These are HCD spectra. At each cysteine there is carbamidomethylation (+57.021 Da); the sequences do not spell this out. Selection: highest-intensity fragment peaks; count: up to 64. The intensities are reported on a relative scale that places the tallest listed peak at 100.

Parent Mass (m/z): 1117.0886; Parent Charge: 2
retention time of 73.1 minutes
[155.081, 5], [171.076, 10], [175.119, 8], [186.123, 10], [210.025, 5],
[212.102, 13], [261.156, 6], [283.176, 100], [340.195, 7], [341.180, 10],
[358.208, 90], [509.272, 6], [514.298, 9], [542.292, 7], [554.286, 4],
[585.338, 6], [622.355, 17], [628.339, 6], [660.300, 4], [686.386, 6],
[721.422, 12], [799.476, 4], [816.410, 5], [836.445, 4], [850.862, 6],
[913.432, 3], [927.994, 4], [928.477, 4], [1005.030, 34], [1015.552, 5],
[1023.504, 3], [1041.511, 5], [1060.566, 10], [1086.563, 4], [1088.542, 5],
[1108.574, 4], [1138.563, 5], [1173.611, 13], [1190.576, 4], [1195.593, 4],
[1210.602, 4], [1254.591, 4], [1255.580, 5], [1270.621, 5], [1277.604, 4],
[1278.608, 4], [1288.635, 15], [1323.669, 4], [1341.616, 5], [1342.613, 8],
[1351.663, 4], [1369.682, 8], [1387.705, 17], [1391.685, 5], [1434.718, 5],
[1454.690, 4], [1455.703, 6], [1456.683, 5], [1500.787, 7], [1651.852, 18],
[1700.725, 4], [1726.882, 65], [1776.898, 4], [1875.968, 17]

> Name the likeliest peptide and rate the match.
[-17.0265]-QIPGKPEIVDSASELTAGVPNK
Conf.: confident
Next best: none

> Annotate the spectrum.
int PG 155.081, int GK 186.123, int PN 212.102, y2+ 261.156, int PGK 283.176, y3-H2O+ 340.195, y3-NH3+ 341.180, y3+ 358.208, int PGKPE 509.272, y5+ 514.298, int PEIVD 554.286, y6+ 585.338, int PGKPEI 622.355, y7+ 686.386, b16-NH3++ 816.410, y18++ 927.994, y20++ 1005.030, b10+ 1060.566, precursor-NH3++ 1108.574, y12+ 1173.611, y13-H2O+ 1270.621, y13+ 1288.635, y14+ 1387.705, b14+ 1434.718, y15+ 1500.787, y17+ 1726.882, b18+ 1776.898, b19+ 1875.968

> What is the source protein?
Advanced glycosylation end product-specific receptor (AGER, Q15109), residues 119 to 140.

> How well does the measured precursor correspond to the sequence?
From the calculated m/z, 1117.0892, an error of -0.5 ppm follows.

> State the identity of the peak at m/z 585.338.
Identity of m/z 585.338: y6+ - the last 6 residues (AGVPNK), charge 1+.